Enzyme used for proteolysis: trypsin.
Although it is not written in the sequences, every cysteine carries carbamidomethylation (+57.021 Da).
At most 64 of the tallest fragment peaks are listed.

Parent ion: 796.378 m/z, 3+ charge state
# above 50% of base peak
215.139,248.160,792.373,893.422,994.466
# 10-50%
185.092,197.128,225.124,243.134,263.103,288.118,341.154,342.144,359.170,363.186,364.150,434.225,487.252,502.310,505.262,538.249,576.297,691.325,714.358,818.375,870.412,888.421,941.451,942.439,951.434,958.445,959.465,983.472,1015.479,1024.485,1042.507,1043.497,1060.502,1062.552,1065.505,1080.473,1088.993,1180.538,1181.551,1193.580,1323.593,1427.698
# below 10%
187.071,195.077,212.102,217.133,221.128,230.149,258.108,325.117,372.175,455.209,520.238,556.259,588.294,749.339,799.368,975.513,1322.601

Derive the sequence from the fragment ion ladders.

The precursor sits at m/z 796.378 with charge 3+, so the neutral mass is 2386.112 Da.

y ladder (C-terminus first), start = water + proton (19.018):
y2 248.160: +229.142 = a gap consistent with K + T
y3 363.186: +115.026 = D
y4 434.225: +71.039 = A
y5 505.262: +71.037 = A
y6 576.297: +71.035 = A
y7 691.325: +115.028 = D
y8 792.373: +101.048 = T
y9 893.422: +101.049 = T
y10 994.466: +101.044 = T
y11 1065.505: +71.039 = A
y12 1180.538: +115.033 = D
Final y -> MH+: 1206.58 = a stretch of undetermined residues

b-ion ladder, read starting at the N-terminus, from a single proton (1.007):
b2 243.134: +242.127 = a gap consistent with E + L/I, or K + N
b3 372.175: +129.041 = E
b ion 888.421: +516.246 = a stretch of undetermined residues
b ion 959.465: +71.044 = A
b ion 1060.502: +101.037 = T
b ion 1322.601: +262.099 = a gap consistent with D + F, or M + M

From b 1060.502, y 1180.538 and the neutral mass: 147.09 = F

These steps get as far as [gap 242.127]E[gap 516.246]ATFDATTTDAAAD[gap 229.142], leaving the gaps open.

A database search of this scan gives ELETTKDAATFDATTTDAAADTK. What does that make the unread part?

EL accounts for the 242.127 gap (calc. 242.127).
TTKDA accounts for the 516.246 gap (calc. 516.254).
TK accounts for the 229.142 gap (calc. 229.143).
Total: 2386.102 Da calculated, 2386.112 Da from the precursor.

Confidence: 99%
Marked peaks: 248.160 y2; 363.186 y3; 434.225 y4; 505.262 y5; 576.297 y6; 691.325 y7; 792.373 y8; 893.422 y9; 994.466 y10; 1065.505 y11; 1180.538 y12; 243.134 b2; 372.175 b3; 888.421 b8; 959.465 b9; 1060.502 b10; 1322.601 b12; 230.149 y2-H2O; 487.252 y5-H2O; 225.124 b2-H2O; 455.209 b4-H2O; 556.259 b5-H2O; 870.412 b8-H2O; 941.451 b9-H2O; 942.439 b9-NH3; 1042.507 b10-H2O; 1043.497 b10-NH3; 215.139 a2; 187.071 internal DA; 258.108 internal DAA; 263.103 internal FD; 288.118 internal DAT; 364.150 internal TFD; 1181.551 y12 13C; 1323.593 b12 13C
Likely interfering peptide: NPFGGGNAM[+15.9949]VPHMSGTSLDAQKR [z=3] - 212.102 b2; 359.170 b3; 502.310 y4; 1062.552 y10; 1427.698 y13